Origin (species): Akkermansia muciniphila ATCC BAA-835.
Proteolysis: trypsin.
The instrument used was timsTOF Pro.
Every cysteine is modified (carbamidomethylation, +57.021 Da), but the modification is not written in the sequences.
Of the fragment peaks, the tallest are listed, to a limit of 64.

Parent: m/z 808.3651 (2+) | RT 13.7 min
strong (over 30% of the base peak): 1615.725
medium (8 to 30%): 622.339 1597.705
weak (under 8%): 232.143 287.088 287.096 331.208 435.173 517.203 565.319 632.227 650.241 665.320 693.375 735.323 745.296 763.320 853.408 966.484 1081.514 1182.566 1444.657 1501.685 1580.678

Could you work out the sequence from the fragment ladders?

Neutral precursor mass: 1614.716 Da, from m/z 808.3651 at charge 2+.

Reading the y ions from the C-terminus, with water plus a proton (19.018) as the start:
y2 232.143: +213.125 = a gap consistent with G + R, or N + V
y3 331.208: +99.065 = V
y5 565.319: +234.111 = a gap consistent with A + Y, or F + S, or H + P
y6 622.339: +57.020 = G
y7 693.375: +71.036 = A
y8 853.408: +160.033 = C(+57.02)
y9 966.484: +113.076 = L/I
y10 1081.514: +115.030 = D
y11 1182.566: +101.052 = T
y13 1444.657: +262.091 = a gap consistent with D + F, or M + M
y14 1501.685: +57.028 = G
Difference between MH+ and the last y ion: 114.04 = N

With a proton (1.007) as the starting point, the b ladder from the N-terminus reads:
b(n) 287.096: +286.089 = an open gap
b(n) 650.241: +363.145 = an open gap
b(n) 763.320: +113.079 = L/I

Across the two ladders, b 287.096 to the complement of y 1444.657: 115.02 = D
Across the two ladders, b 287.096 to the complement of y 1182.566: 147.07 = F

These steps get as far as NGDFTDLCAG<234.111>V<213.125>, leaving the gaps open. Leu and Ile weigh the same, so both are written L.

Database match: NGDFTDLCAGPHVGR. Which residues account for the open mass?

- PH: calculated 234.112, observed 234.111
- GR: calculated 213.123, observed 213.125
The peptide's calculated mass is 1614.721 Da.

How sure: 0.99
Matched peaks: 232.143 -> y2; 287.096 -> b3; 331.208 -> y3; 517.203 -> b5-H2O; 565.319 -> y5; 622.339 -> y6; 632.227 -> b6-H2O; 650.241 -> b6; 665.320 -> y12++; 693.375 -> y7; 735.323 -> a7; 763.320 -> b7; 853.408 -> y8; 966.484 -> y9; 1081.514 -> y10; 1182.566 -> y11; 1444.657 -> y13; 1501.685 -> y14; 1615.725 -> p